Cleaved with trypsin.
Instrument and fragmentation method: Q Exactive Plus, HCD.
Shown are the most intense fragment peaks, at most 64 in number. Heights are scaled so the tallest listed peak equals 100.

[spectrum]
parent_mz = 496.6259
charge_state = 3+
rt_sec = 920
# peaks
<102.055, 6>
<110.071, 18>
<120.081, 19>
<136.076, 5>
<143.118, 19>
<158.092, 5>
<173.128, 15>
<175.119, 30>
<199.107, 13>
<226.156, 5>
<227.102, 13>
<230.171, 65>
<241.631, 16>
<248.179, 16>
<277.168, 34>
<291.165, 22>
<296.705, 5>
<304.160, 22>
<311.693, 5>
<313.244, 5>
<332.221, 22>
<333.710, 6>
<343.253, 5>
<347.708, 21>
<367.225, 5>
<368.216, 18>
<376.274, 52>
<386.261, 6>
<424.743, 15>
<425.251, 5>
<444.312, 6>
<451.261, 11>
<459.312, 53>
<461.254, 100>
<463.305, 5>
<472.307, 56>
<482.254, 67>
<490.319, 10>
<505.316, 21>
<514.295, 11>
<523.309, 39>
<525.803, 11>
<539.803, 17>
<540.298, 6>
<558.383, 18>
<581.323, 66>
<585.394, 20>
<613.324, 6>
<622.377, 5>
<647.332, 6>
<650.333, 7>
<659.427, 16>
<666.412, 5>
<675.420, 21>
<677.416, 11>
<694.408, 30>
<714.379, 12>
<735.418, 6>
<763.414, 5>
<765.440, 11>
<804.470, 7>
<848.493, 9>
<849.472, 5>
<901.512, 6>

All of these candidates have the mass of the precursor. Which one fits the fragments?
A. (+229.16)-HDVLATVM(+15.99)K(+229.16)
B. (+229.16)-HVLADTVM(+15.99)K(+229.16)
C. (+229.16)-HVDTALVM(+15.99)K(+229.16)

A, i.e. (+229.16)-HDVLATVM(+15.99)K(+229.16).

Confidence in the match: secure, 99%
Ion assignments: 110.071: imm H | 230.171: tag ion | 241.631: b2^2+ | 291.165: b3^2+ | 311.693: y3^2+ | 347.708: b4^2+ | 367.225: b1 | 376.274: y1 | 424.743: b6-H2O^2+ | 459.312: y2-CH4SO | 482.254: b2 | 523.309: y2 | 558.383: y3-CH4SO | 581.323: b3 | 622.377: y3 | 659.427: y4-CH4SO | 666.412: a4 | 694.408: b4 | 765.440: b5